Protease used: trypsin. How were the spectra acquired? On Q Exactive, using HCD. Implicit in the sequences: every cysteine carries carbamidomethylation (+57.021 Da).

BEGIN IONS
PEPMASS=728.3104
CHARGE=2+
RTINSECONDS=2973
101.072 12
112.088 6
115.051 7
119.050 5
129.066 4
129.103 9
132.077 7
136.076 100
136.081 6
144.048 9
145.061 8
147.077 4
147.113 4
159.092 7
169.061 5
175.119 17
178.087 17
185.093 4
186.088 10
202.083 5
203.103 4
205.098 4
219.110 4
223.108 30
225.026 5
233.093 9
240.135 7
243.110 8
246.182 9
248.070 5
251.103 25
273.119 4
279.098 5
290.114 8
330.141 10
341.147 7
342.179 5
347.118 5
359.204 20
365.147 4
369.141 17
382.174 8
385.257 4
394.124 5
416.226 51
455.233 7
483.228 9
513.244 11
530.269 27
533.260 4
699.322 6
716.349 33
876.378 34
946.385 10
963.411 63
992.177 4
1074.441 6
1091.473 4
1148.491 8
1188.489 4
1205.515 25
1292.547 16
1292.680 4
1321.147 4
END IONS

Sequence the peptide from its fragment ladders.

Converting the precursor at m/z 728.3104 (2+) to neutral mass gives 1454.606 Da.

The y ions, taken from the C-terminus, build up from water plus a proton (19.018):
y1 175.119: +156.101 = R
y3 359.204: +184.085 = tentatively P + S, order unknown
y4 416.226: +57.022 = G
y5 530.269: +114.043 = N
y6 716.349: +186.080 = W
y7 876.378: +160.029 = C(+57.02)
y8 963.411: +87.033 = S
y9 1091.473: +128.062 = Q
y10 1148.491: +57.018 = G
y11 1205.515: +57.024 = G
y12 1292.547: +87.032 = S
From the last y ion up to MH+: 163.07 = Y

Reading the b ions from the N-terminus, with a proton (1.007) as the start:
b2 251.103: +250.096 = tentatively S + Y, order unknown
b? 365.147: +114.044 = tentatively N, or G + G

Putting the steps together: YSGGQSCWNG<gap 184.085>R. This is not a full sequence.

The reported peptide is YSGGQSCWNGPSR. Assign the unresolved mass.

184.085 Da is PS, whose residues add up to 184.085.
Whole peptide: calculated 1454.600 Da, measured 1454.606.

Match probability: 0.99
Explained peaks:
imm Q	101.072
imm R-NH3	112.088
int GG	115.051
imm Y	136.076
int SG	145.061
imm W	159.092
y_1	175.119
int PS	185.093
int GQ	186.088
int SGG	202.083
a_2	223.108
b_2-H2O	233.093
int GGQ	243.110
int SC	248.070
b_2	251.103
int GQS	273.119
b_3-H2O	290.114
int SGGQ	330.141
y_3-NH3	342.179
int CW	347.118
y_3	359.204
b_4	365.147
y_4	416.226
y_5-NH3	513.244
y_5	530.269
y_6-NH3	699.322
y_6	716.349
y_7	876.378
y_8-NH3	946.385
y_8	963.411
y_9-NH3	1074.441
y_9	1091.473
y_10	1148.491
y_11-NH3	1188.489
y_11	1205.515
y_12	1292.547